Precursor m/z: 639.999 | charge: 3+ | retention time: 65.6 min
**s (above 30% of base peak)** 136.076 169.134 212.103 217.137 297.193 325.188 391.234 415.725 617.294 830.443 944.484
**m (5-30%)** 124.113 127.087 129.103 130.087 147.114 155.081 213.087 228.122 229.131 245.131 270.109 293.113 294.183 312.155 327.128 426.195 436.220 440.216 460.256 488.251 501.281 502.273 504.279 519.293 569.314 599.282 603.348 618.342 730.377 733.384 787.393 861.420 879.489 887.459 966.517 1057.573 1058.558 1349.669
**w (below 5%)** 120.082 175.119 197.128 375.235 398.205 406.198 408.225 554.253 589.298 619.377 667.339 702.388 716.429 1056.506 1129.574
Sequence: LMPGGIYELGGPDVQPFK
Match confidence: 99%
PTMs: none; Backbone bonds with an ion: 11 of 17; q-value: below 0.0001; Observed mass: 1916.975 Da
Annotated peaks: 391.234 y(3)+, 217.137 a(2)+, 944.484 y(9)+, 617.294 internal PGGIYE, 415.725 y(7)++, 136.076 Imm-Y, 325.188 internal VQP, 212.103 internal PGG, 830.443 y(7)+, 245.131 b(2)+, 733.384 y(6)+, 887.459 y(8)+, 488.251 internal PGGIY, 502.273 y(4)-NH3+, 1057.573 y(10)+, 147.114 y(1)+, 440.216 internal PDVQ, 213.087 internal PD, 294.183 y(2)+, 519.293 y(4)+, 1349.669 y(12)+, 501.281 y(4)-H2O+, 155.081 internal PG, 130.087 y(1)-NH3+, 129.103 y(1)-H2O+, 270.109 internal GPD, 293.113 internal YE, 327.128 internal GGPD, 569.314 b(6)+, 312.155 internal PDV, 127.087 internal PG-CO, 861.420 b(8)+, 406.198 internal IYE, 120.082 Imm-F
Likely co-fragmented peptide: MITGDADSYSYLVESIR (3+), giving 175.119 y(1)+, 375.235 y(3)+, 504.279 y(4)+, 603.348 y(5)+, 716.429 y(6)+, 879.489 y(7)+

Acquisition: organism=Brucella abortus. Sample details: strain: 104-M; material: cells. Proteins were proteolysed with trypsin. Instrument of acquisition: Q Exactive.